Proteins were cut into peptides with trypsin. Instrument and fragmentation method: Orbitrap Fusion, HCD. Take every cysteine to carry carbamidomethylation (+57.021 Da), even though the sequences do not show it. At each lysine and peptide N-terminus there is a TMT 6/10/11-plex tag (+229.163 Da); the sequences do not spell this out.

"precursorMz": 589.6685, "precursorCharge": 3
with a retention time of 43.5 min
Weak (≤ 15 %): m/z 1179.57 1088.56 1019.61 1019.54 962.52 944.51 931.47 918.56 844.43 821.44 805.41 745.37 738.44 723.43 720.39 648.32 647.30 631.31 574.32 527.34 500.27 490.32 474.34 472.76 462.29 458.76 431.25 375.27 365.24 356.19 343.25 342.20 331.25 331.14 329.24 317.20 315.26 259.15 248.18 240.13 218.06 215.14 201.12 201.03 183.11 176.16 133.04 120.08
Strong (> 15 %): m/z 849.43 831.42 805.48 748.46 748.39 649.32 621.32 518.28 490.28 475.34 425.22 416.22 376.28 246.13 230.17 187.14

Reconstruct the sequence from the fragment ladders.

Converting the precursor at m/z 589.6685 (3+) to neutral mass gives 1765.984 Da.

Stepping through the y ions from the C-terminus, beginning from water plus a proton (19.018):
y1 376.28: +357.26 = K(+229.16)
y2 475.34: +99.06 = V
y4 748.46: +273.12 = tentatively C(+57.02) + L/I, or S + W, order unknown
y5 805.48: +57.02 = G
y6 918.56: +113.08 = L/I
y7 1019.61: +101.05 = T
What is left from the last y ion to MH+: 747.38 = an unresolved gap

b series, N-terminal residue first, counted from a proton (1.007):
b1 317.20: +316.19 = S with the terminal +229.16
b2 431.25: +114.05 = N
b3 518.28: +87.03 = S
b4 649.32: +131.04 = M
b5 748.39: +99.07 = V
b6 849.43: +101.04 = T
b7 962.52: +113.09 = L/I
b8 1019.54: +57.02 = G
b9 1179.57: +160.03 = C(+57.02)
Between the last b ion and the whole peptide (MH+ - H2O): 569.41 = an unresolved gap

Given the precursor mass, the b ion at 1179.57 and the y ion at 475.34 break bonds that are 113.09 apart: L/I

The peptide that matches is SNSMVTLGCLVK, with a calculated mass of 1765.984 Da. The ladders do not distinguish L from I.

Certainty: high
Ion assignments: {"C(cam) immonium": 133.04, "internal VT-18": 183.11, "internal TL-28": 187.14, "internal VT": 201.12, "internal TL": 215.14, "internal GC": 218.06, "intact tag": 230.17, "b1": 317.20, "internal LGC": 331.14, "y1": 376.28, "b2": 431.25, "y2": 475.34, "a3": 490.28, "b3-18": 500.27, "b3": 518.28, "a4": 621.32, "b4-18": 631.31, "b4": 649.32, "a5": 720.39, "b5": 748.39, "y4": 748.46, "y5": 805.48, "a6": 821.44, "b6-18": 831.42, "b6": 849.43, "y6": 918.56, "b7-18": 944.51, "b7": 962.52, "b8": 1019.54, "y7": 1019.61, "b9": 1179.57}